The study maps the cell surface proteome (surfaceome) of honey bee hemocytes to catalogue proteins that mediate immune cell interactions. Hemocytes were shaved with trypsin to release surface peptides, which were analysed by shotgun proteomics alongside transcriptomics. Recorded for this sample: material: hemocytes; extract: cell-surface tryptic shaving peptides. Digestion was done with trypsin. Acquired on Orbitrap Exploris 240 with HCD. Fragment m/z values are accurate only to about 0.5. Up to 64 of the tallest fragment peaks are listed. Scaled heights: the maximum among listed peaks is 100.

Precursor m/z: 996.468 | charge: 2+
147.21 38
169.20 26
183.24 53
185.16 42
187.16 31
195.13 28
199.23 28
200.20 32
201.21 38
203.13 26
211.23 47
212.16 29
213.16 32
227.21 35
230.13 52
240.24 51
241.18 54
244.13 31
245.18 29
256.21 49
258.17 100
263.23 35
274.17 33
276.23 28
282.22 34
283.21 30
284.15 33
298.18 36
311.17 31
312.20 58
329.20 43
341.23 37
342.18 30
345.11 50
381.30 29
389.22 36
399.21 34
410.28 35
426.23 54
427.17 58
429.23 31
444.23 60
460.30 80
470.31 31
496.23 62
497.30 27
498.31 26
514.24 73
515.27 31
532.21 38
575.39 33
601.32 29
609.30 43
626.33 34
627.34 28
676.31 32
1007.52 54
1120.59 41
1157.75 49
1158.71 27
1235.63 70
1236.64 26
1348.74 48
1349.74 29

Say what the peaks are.
y1 +K	147.21
y2 +E	276.23
y3 +L	389.22
y4 +A	460.30
y5 +D	575.39
y6 +T	676.31
y9 +SDE	1007.52
y10 +L	1120.59
y11 +D	1235.63
y12 +I	1348.74
b2 +QE	258.17
b3 +A	329.20
b4 +D	444.23
b2-NH3	241.18
b3-H2O	311.17
b3-NH3	312.20
b4-H2O	426.23
b4-NH3	427.17
b5-NH3	514.24
b6-H2O	626.33
a2	230.13
b5-NH3 isotope	515.27
y11 isotope	1236.64
y12 isotope	1349.74

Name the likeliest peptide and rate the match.
QEADSLIDLSDETDALEK
Probability: 99%

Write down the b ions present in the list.
b2, b3 and b4.

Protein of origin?
TOM1-like protein 2 isoform X1 (726833, A0A7M7G020), residues 337 to 354.

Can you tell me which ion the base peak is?
At m/z 258.17: b2, corresponding to the first 2 residues (QE), charge 1+.